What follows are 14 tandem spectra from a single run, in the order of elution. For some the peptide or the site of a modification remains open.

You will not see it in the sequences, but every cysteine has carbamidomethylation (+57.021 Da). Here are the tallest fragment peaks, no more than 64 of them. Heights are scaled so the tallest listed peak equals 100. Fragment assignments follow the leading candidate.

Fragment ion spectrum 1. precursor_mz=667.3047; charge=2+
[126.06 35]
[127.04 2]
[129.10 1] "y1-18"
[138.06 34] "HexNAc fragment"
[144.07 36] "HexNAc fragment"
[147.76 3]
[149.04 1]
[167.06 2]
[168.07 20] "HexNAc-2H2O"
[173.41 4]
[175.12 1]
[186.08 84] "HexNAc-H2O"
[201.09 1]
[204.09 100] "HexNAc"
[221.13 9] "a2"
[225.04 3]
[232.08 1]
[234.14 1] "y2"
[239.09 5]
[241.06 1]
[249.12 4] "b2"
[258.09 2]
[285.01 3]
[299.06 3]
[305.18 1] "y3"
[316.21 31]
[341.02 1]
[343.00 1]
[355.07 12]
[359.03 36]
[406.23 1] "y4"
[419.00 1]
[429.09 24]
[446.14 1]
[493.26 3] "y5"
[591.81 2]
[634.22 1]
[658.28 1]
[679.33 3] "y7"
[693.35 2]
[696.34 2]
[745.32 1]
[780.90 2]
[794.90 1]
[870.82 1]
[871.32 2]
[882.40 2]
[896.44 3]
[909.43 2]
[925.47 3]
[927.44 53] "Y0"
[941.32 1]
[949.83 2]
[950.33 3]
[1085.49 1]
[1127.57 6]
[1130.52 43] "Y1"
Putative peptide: TFADSTASK plus O-linked sugar of composition HexNAc2 (+406.159 Da), site not determined
Estimated confidence: fairly high, 90%
Runners-up: -

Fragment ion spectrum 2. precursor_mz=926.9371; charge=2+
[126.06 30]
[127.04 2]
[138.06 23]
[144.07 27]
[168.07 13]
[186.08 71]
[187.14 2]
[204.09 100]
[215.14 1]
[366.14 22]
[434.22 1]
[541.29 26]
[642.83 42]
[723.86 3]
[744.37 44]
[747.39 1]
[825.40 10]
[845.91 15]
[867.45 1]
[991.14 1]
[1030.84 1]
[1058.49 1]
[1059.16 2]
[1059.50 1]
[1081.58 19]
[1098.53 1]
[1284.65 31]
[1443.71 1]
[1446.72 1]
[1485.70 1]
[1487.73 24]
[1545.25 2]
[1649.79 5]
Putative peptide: unassigned

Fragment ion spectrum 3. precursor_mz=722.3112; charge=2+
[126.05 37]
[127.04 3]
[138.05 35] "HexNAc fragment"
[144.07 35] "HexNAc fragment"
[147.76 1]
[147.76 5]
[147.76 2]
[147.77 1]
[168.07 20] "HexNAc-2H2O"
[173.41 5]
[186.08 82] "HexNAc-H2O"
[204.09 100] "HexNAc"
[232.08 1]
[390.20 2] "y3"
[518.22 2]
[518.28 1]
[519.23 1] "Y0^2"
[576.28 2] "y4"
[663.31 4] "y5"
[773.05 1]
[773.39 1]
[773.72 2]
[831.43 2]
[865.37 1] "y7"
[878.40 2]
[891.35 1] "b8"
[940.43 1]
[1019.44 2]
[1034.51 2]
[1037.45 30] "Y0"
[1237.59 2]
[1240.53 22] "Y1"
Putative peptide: ATSDSWNEK + O-linked sugar of composition HexNAc2 (+406.159 Da) (site open)
Estimated confidence: fairly high, 90%
Runners-up: -

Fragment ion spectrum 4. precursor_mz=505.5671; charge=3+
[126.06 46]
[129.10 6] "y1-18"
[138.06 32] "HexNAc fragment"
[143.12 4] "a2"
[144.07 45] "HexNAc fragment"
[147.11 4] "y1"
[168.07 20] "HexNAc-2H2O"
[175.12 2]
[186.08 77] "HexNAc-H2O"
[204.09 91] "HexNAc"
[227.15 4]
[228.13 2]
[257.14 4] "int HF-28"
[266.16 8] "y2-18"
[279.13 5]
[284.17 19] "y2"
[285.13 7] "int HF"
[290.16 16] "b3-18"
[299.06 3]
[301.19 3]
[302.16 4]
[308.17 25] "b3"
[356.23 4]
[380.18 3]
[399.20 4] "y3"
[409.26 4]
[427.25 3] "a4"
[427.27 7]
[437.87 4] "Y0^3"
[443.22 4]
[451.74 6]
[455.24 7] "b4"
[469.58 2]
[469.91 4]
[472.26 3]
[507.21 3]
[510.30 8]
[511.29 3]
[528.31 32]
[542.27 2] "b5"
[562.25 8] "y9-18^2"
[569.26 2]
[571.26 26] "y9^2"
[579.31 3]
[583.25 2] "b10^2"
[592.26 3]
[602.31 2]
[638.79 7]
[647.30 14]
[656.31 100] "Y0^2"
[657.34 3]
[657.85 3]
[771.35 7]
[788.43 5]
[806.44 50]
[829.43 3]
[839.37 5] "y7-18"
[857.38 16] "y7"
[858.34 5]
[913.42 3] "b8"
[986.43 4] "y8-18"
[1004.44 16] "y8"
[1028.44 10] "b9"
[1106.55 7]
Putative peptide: GIHFS(O-HexNAc1)QQDDHK
Estimated confidence: fairly high, 90%
Runners-up: -

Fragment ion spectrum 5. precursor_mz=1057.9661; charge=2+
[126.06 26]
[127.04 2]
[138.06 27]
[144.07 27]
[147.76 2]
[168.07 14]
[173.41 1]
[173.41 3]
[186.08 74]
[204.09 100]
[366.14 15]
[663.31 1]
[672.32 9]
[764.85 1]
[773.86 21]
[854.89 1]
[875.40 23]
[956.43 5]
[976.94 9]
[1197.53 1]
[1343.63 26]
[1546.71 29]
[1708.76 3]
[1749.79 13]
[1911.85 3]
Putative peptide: no peptide assigned

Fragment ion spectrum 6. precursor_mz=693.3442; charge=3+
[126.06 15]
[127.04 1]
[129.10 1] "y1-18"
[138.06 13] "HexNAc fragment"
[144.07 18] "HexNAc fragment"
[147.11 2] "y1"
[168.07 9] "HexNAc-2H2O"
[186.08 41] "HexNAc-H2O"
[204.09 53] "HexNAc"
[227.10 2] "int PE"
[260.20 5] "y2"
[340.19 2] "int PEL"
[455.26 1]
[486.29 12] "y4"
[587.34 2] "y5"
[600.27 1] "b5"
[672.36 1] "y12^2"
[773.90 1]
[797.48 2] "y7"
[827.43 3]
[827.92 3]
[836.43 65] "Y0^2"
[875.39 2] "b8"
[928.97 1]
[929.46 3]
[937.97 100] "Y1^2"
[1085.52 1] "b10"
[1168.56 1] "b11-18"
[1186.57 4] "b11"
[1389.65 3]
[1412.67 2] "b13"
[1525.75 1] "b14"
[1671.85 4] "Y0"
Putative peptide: NVDRDSTSPLTPELK plus O-linked sugar of composition HexNAc2 (+406.159 Da), site not determined
Estimated confidence: fairly high, 90%
Runners-up: -

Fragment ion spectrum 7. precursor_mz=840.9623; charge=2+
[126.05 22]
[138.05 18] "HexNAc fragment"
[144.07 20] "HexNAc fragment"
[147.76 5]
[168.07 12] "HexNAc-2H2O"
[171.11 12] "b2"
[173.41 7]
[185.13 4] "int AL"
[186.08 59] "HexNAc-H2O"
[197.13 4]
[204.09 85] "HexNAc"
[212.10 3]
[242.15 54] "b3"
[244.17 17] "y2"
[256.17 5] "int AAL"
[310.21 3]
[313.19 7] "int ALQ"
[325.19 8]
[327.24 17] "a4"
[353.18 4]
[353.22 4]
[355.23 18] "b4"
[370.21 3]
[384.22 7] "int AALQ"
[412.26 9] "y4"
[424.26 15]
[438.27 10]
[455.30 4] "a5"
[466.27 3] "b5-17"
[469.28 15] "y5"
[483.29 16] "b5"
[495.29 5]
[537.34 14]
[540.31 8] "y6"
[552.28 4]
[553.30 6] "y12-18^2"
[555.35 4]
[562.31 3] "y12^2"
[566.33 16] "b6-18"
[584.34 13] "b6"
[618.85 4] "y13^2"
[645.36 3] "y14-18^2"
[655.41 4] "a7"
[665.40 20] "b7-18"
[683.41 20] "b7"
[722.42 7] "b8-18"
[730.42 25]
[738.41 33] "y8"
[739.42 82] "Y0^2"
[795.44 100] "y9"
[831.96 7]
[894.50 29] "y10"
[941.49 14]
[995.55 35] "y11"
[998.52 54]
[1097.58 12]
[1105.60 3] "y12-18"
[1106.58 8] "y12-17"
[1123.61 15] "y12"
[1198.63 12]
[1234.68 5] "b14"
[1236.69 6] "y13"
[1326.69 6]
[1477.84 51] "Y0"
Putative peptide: VAALQTVGPTAGPAPK + O-linked sugar of composition HexNAc1 (+203.079 Da) (site open)
Estimated confidence: fairly high, 90%
Runners-up: -

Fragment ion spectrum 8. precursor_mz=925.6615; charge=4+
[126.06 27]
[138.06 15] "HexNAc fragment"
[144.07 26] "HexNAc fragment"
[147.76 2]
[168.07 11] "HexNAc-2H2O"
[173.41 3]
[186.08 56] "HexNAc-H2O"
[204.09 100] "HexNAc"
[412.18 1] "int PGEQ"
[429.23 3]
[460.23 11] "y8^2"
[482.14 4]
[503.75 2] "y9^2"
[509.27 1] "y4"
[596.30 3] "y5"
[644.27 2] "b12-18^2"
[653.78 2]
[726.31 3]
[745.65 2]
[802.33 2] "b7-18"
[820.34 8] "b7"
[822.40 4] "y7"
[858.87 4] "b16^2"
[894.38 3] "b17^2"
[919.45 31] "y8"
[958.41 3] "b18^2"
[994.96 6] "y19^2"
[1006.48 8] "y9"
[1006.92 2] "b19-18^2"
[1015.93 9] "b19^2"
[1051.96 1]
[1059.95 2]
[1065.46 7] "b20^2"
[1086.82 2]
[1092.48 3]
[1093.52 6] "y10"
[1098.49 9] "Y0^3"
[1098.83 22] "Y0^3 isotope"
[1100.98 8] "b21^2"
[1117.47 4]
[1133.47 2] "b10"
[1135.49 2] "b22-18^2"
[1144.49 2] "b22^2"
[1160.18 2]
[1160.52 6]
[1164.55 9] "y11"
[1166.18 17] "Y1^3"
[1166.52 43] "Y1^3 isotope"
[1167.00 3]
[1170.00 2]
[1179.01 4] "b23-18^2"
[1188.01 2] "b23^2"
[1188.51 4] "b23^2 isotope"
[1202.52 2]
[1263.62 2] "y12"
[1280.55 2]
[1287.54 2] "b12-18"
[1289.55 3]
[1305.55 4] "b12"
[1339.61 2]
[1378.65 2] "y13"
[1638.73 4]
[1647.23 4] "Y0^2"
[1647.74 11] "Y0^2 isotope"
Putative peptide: EFHHGPDPTDTAPGEQAQDVASSPPESSFQK, carrying O-linked sugar of composition HexNAc2 (+406.159 Da) at an undetermined site
Estimated confidence: fairly high, 90%
Runners-up: -

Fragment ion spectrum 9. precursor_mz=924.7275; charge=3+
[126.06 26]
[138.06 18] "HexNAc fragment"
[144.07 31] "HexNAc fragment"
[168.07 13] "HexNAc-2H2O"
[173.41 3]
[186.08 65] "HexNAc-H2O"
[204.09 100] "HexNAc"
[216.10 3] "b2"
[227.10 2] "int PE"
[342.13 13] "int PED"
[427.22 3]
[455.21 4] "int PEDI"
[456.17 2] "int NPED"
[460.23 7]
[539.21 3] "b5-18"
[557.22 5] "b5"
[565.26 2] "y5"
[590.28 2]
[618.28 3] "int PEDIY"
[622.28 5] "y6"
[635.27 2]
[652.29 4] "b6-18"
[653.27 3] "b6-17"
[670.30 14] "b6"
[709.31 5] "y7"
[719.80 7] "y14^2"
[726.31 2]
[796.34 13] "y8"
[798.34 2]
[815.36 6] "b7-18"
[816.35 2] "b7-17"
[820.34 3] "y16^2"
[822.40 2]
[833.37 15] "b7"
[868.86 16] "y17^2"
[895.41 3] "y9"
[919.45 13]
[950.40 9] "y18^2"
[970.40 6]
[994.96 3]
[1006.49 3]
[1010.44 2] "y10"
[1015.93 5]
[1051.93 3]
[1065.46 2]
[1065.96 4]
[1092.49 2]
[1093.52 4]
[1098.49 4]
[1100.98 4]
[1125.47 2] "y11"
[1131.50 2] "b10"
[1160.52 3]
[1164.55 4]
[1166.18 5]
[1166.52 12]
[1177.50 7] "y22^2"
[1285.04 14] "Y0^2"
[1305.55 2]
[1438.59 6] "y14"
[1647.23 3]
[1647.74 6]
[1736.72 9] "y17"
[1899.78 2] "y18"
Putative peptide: TNPEDIYPSNPTDDDVSSGSSSER and O-linked sugar of composition HexNAc1 (+203.079 Da), position not fixed by the fragments
Estimated confidence: fairly high, 90%
Runners-up: -

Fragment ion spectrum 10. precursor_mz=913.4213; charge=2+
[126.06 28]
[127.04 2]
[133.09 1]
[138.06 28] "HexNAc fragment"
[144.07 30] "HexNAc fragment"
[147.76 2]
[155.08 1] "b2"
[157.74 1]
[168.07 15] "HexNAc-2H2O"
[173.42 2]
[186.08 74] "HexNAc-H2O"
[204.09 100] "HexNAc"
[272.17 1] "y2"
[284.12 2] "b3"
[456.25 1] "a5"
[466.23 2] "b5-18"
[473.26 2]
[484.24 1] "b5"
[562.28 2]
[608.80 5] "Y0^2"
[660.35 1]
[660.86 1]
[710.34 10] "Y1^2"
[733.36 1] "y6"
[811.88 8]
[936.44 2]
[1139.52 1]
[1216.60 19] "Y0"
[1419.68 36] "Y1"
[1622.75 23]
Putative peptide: GPESLSWTSPR + O-linked sugar of composition HexNAc3 (+609.238 Da) (site open)
Estimated confidence: fairly high, 90%
Runners-up: -

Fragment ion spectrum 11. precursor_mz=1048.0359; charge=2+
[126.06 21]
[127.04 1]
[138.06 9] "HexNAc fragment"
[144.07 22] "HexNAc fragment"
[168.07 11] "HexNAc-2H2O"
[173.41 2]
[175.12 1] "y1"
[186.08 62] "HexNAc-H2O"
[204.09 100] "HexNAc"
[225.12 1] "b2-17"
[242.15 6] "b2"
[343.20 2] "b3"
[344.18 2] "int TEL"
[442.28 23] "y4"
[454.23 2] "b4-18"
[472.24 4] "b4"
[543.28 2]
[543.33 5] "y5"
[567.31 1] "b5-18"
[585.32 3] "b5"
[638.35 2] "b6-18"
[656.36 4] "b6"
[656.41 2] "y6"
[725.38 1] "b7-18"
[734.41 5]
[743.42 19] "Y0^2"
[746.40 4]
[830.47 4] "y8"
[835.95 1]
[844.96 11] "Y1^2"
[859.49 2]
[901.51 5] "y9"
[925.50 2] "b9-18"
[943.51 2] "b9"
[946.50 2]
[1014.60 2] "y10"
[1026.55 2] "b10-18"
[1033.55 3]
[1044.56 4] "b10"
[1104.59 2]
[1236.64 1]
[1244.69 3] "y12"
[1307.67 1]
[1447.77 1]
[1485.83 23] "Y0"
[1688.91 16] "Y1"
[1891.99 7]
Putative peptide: IQTELASSLTPGLR, carrying O-linked sugar of composition HexNAc3 (+609.238 Da) at an undetermined site
Estimated confidence: fairly high, 90%
Runners-up: -

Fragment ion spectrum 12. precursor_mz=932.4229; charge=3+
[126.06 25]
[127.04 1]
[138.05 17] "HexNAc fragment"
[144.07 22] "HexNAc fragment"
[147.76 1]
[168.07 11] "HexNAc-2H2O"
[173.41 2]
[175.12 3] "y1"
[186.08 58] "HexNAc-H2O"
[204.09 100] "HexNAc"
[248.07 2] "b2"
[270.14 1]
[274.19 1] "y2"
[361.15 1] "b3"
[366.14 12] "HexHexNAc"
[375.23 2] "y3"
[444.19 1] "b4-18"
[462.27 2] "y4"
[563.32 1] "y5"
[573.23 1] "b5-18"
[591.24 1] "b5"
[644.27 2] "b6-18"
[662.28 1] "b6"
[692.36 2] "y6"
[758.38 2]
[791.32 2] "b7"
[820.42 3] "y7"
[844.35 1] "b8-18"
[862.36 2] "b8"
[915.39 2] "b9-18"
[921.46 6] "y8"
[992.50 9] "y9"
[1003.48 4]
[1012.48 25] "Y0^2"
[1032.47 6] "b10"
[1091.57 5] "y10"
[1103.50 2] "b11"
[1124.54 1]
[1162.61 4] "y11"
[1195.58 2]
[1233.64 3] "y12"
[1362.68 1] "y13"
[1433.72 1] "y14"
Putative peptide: SCLTEAEAAVATQETSTVR and O-linked sugar of composition HexNAc3Hex1 (+771.291 Da), position not fixed by the fragments
Estimated confidence: fairly high, 90%
Runners-up: -

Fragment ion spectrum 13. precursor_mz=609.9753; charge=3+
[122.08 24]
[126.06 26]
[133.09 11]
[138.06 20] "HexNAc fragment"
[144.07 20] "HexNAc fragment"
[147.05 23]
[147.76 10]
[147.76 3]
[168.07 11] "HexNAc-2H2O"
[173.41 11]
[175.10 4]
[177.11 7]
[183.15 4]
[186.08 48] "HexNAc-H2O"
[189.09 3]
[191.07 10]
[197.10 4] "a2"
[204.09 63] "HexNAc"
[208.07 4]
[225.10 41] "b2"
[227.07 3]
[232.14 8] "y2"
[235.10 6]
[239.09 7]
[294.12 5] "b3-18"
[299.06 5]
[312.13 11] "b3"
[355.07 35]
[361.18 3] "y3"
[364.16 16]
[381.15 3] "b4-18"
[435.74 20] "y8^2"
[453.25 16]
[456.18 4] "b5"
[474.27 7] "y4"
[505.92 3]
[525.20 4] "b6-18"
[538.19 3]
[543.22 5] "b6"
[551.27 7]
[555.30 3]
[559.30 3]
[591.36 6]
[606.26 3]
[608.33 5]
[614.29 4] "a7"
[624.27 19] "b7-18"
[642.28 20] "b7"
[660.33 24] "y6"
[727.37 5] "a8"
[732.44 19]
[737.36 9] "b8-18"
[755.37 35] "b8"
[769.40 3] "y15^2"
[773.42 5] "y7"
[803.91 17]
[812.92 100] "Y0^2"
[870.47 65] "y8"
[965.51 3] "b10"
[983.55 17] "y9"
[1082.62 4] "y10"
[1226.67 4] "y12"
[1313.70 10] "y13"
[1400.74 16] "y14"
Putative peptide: SHSSGSVLPLGELEGR, carrying O-linked sugar of composition HexNAc1 (+203.079 Da) at an undetermined site
Estimated confidence: fairly high, 90%
Runners-up: -

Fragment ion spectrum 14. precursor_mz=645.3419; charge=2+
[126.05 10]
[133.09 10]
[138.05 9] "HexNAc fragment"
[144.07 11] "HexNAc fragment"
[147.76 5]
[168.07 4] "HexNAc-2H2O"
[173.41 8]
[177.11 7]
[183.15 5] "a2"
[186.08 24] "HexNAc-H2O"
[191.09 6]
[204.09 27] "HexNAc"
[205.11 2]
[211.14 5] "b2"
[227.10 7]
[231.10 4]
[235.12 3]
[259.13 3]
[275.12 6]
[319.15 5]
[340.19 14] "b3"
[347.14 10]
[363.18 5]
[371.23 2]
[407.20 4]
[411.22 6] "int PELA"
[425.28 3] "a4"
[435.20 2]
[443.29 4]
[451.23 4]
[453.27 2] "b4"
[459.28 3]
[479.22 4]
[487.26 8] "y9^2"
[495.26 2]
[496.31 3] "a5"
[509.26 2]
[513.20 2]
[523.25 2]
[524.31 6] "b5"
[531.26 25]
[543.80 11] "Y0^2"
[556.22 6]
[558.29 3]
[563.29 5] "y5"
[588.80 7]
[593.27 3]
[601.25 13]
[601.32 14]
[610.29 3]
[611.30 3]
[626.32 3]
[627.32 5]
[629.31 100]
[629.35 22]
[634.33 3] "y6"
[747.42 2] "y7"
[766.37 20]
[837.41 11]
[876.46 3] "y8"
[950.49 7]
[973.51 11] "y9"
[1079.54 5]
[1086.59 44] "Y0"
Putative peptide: LPELAPS(O-HexNAc1)GFR
Estimated confidence: fairly high, 90%
Runners-up: -

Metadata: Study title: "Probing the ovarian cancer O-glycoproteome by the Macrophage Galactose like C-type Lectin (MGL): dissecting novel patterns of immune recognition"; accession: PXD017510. Source organism: Homo sapiens. Conditions of this sample: strain: OVCAR-3; material: total cell lysate; genotype: COSMC knockout (SimpleCell); medium: RPMI 1640 with 10% fetal calf serum; health: ovarian cancer; extract: VVA lectin weak affinity chromatography Tn-glycopeptide enrichment. The proteins had been digested by trypsin. MS/MS on Orbitrap Fusion, fragmentation by HCD.